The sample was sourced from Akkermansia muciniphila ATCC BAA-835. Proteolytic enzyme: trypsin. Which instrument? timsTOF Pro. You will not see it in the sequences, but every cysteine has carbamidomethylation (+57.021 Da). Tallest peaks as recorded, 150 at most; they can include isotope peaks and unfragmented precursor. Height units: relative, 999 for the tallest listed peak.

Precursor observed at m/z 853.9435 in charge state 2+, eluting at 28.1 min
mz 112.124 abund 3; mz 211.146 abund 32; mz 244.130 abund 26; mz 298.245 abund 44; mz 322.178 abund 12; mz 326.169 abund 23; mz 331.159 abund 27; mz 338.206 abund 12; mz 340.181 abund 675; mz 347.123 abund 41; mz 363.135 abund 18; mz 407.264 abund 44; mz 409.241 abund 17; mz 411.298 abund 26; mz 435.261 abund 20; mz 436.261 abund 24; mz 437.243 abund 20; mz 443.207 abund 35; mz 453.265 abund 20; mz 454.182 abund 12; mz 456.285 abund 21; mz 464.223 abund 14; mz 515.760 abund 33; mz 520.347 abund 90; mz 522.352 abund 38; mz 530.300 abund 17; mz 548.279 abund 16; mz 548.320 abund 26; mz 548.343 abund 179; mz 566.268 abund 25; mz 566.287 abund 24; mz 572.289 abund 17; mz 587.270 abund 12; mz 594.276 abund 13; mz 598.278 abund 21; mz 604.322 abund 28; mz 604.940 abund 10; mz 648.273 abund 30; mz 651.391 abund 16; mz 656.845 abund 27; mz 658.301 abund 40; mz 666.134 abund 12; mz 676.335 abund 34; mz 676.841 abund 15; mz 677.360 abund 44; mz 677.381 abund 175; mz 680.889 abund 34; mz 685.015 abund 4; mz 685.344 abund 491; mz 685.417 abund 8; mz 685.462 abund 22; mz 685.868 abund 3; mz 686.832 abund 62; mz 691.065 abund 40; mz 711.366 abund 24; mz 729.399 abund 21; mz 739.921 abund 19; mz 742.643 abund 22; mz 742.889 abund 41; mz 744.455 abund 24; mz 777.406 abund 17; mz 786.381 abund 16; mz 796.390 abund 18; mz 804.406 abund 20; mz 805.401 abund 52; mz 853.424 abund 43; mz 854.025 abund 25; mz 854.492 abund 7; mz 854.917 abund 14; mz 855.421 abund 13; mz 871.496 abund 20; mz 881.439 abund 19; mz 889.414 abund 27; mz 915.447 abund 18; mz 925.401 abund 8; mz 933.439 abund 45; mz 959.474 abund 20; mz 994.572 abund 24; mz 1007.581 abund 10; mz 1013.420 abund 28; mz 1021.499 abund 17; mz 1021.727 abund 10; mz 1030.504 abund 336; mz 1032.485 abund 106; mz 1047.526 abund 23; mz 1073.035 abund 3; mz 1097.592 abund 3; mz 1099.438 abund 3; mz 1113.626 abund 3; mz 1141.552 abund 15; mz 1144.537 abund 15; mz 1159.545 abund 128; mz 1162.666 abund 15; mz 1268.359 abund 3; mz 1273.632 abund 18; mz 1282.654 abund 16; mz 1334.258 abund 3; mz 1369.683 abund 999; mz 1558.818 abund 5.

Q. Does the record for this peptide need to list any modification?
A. Yes. Reportable: cyclisation to pyroglutamate on the N-terminus.

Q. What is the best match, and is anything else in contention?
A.
1. (-17.03)-QLLPIEPEPLMNMAK (0.99)

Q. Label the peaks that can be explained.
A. 594.276 y5 | 804.406 y7 | 933.439 y8 | 1030.504 y9 | 515.760 y9++ | 1159.545 y10 | 1369.683 y12 | 685.344 y12++ | 338.206 b3 | 435.261 b4 | 548.343 b5 | 677.381 b6 | 1113.626 b10 | 915.447 y8-H2O | 676.335 y12-H2O++ | 407.264 a4 | 520.347 a5 | 587.270 int. PLMNM | 658.301 int. PLMNMA | 676.841 y12-H2O++ isotope

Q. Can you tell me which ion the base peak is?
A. The signal at m/z 1369.683 is annotated y12: the last 12 residues (PIEPEPLMNMAK), charge 1+.

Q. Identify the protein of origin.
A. ATP synthase gamma chain (atpG, B2UNX5), residues 179 to 193.